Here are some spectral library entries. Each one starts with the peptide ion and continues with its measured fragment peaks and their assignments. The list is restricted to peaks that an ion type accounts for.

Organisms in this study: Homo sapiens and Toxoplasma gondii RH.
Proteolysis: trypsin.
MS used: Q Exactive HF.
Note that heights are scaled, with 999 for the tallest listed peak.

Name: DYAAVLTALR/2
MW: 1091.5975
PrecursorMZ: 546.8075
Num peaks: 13
136.076 131 imm Y
175.119 207 y1
251.103 345 a2
279.098 152 b2
288.202 48 y2
342.218 30 y3-17
350.136 177 b3
421.171 79 b4
460.289 85 y4
573.377 447 y5
672.441 441 y6
743.479 830 y7
814.518 999 y8
Probability correct: 99%

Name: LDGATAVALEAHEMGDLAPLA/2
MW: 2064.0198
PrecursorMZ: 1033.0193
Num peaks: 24
183.150 139 int PL-28
203.139 43 y2
211.145 145 int PL
229.118 45 b2
300.192 298 y3
371.230 39 y4
610.319 36 b7-18
628.323 57 b7
681.356 47 b8-18
699.366 55 b8
782.347 92 b16-18^2
791.372 47 b16^2
923.468 47 b10-18
941.484 49 b10
1012.516 57 b11
1124.546 536 y11
1149.588 224 b12
1253.603 377 y12
1278.639 429 b13
1409.666 324 b14
1466.678 258 b15
1581.726 999 b16
1694.806 693 b17
1765.852 919 b18
Probability correct: 99%